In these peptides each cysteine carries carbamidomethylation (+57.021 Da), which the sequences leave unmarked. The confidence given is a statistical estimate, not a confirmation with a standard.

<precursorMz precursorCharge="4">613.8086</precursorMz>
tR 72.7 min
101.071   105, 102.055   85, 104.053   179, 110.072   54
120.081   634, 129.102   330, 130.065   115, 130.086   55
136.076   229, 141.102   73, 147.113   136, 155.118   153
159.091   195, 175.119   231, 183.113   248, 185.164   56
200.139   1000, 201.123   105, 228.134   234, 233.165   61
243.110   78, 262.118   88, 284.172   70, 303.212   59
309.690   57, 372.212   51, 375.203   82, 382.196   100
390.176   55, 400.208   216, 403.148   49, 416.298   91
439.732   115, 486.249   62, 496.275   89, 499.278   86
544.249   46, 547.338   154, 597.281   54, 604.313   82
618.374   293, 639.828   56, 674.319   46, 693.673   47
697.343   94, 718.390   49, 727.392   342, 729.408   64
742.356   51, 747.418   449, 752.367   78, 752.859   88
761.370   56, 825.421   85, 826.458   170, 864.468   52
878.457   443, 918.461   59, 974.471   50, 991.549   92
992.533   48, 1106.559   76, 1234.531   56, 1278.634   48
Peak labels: a2 (200.14), imm. F (120.08), y6 (747.42), y7 (878.46), y5 (618.37), b2 (228.13), y1 (175.12), imm. W (159.09), imm. M (104.05), y4 (547.34), y7++ (439.73), imm. Q (101.07), y12++ (697.34), y8 (991.55), y3 (416.30), y8++ (496.28), y13-NH3++ (752.86), int. FN (262.12), imm. E (102.06), y14++ (825.42), b3 (375.20), y10++ (604.31), int. NQ (243.11), y13-H2O++ (752.37), y9 (1106.56), y6-H2O (729.41), y15++ (918.46), y2 (303.21), y5++ (309.69), y11++ (639.83), y13++ (761.37), int. FNQ (390.18), int. N(deam)ATD (403.15)
Rank 1: NLFNQWKQN(deam)ATDIMEAMLKR
How sure: 95%
Modifications: deamidation on N9
Backbone bonds with an ion: 17 of 19
Observed mass: 2451.205 Da
Order not fixed by the main ion series: N1-L2, N4-Q5

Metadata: Derived from Homo sapiens. Sample details: material: ejaculated spermatozoa. Proteins were proteolysed with trypsin. The fragments were produced by HCD.